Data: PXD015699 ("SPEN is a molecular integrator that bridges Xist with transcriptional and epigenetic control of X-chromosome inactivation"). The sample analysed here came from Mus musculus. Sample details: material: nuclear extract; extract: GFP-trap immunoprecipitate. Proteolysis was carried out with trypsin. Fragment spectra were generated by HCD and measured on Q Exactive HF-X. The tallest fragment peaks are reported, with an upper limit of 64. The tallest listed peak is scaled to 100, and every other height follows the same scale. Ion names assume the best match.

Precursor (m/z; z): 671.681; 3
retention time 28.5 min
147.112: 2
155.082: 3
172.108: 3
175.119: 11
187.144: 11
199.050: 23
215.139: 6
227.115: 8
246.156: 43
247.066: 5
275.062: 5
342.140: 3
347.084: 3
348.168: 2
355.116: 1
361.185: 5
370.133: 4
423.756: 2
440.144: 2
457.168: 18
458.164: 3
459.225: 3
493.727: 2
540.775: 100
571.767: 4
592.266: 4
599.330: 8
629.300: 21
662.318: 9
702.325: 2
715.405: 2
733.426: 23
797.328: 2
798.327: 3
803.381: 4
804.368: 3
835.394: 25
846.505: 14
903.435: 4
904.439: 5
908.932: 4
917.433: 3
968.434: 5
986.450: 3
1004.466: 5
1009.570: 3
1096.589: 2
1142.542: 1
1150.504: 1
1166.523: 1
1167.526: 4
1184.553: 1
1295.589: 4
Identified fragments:
mz,ion
147.112,y(1)
423.756,y(8)^2
459.225,b(4)
493.727,b(10)-H2O^2
715.405,y(7)-H2O
733.426,y(7)
803.381,b(8)
846.505,y(8)
917.433,b(9)
986.450,b(10)-H2O
1004.466,b(10)
1009.570,y(9)
1096.589,y(10)
1150.504,b(11)-NH3
1167.526,b(11)
Best hit: SKENGVSTNSYLGTSNVKK, probable
Molecular formula: C84H141N25O32
Calculated monoisotopic mass: 2012.0174 Da
Share of listed intensity explained: 17%
Cleavages seen: 7 of 18
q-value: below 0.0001
Protein match: Replication factor C subunit 1 (Rfc1, P35601)
Location: 124-142
Species: Mus musculus
Precursor neutral mass: 2012.021 Da